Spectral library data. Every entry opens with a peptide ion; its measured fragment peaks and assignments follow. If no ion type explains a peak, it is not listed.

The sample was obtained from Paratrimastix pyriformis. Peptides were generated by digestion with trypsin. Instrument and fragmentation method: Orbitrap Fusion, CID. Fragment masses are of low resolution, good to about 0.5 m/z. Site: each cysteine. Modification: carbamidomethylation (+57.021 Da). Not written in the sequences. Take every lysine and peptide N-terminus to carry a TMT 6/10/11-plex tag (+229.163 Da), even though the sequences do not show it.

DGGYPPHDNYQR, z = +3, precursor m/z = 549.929
mz 175.1 ab 3 annotation y1
mz 345.2 ab 3 annotation b1
mz 360.4 ab 12 annotation b5 2+
mz 416.8 ab 13 annotation y6 2+
mz 459.2 ab 14 annotation b3
mz 460.1 ab 3 annotation b3 13C
mz 465.2 ab 6 annotation y7 2+
mz 477.3 ab 16 annotation b7 2+
mz 513.8 ab 91 annotation y8 2+
mz 534.7 ab 11 annotation b8 2+
mz 544.1 ab 23 annotation p-H2O 3+
mz 580.2 ab 10 annotation y4
mz 581.1 ab 3 annotation y4 13C
mz 594.3 ab 14 annotation a4
mz 622.3 ab 100 annotation b4
mz 623.3 ab 18 annotation b4 13C
mz 652.4 ab 4 annotation y11 2+
mz 673.3 ab 5 annotation b10 2+
mz 695.3 ab 25 annotation y5
mz 696.3 ab 7 annotation y5 13C
mz 832.4 ab 16 annotation y6
mz 833.5 ab 5 annotation y6 13C
mz 929.5 ab 26 annotation y7
mz 930.6 ab 6 annotation y7 13C
mz 1026.6 ab 2 annotation y8
Reliability: 99%

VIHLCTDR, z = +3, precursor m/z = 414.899
mz 175.2 ab 22 annotation y1
mz 276.3 ab 20 annotation y4 2+
mz 290.3 ab 100 annotation y2
mz 329.3 ab 10 annotation b1
mz 332.8 ab 54 annotation y5 2+
mz 346.8 ab 18 annotation b4 2+
mz 391.3 ab 39 annotation y3
mz 392.4 ab 2 annotation y3 13C
mz 401.3 ab 10 annotation y6 2+
mz 409.0 ab 16 annotation p-H2O 3+
mz 427.0 ab 10 annotation b5 2+
mz 442.3 ab 84 annotation b2
mz 443.3 ab 8 annotation b2 13C
mz 534.9 ab 66 annotation b7 2+
mz 551.2 ab 100 annotation y4
mz 552.2 ab 19 annotation y4 13C
mz 579.3 ab 82 annotation b3
mz 580.3 ab 12 annotation b3 13C
mz 664.4 ab 57 annotation y5
mz 665.5 ab 7 annotation y5 13C
Reliability: 99%